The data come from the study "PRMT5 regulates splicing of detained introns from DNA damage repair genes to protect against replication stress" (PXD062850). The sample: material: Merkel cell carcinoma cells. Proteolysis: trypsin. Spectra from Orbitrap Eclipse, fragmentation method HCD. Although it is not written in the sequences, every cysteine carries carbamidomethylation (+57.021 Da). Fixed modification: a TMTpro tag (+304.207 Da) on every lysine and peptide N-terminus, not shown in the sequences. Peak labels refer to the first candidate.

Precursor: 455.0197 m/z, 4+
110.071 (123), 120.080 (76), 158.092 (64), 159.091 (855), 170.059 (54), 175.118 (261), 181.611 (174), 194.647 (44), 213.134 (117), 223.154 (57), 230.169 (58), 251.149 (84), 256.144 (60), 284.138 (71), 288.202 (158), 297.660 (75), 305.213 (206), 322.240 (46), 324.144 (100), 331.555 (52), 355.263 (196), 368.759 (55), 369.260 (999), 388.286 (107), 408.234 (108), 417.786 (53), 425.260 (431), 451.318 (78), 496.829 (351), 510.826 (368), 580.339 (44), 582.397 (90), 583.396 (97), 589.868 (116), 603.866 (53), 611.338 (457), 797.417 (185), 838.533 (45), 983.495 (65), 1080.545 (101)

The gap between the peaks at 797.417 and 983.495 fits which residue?
They sit 186.078 apart, and that matches tryptophan (W) (residue mass 186.079).

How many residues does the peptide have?
8 residues.

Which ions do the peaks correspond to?
175.118 y1 +R | 288.202 y2 +L | 425.260 y3 +H | 213.134 y3++ | 611.338 y4 +W | 797.417 y5 +W | 983.495 y6 +W | 1080.545 y7 +P | 369.260 b1++ +K | 417.786 b2++ +P | 510.826 b3++ +W | 603.866 b4++ +W | 158.092 y1-NH3 | 408.234 y3-NH3 | 297.660 y4-NH3++ | 223.154 HL-CO internal | 251.149 HL internal | 256.144 PW-CO internal | 284.138 PW internal | 324.144 WH internal | 110.071 imm. H | 159.091 imm. W | 305.213 whole tag

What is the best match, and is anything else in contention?
KPWWWHLR
Est. probability: 99%
Alternative assignments: nothing close

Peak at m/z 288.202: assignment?
The ion at m/z 288.202 is y2, corresponding to the last 2 residues (LR), charge 1+.

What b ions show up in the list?
b1, b2, b3 and b4.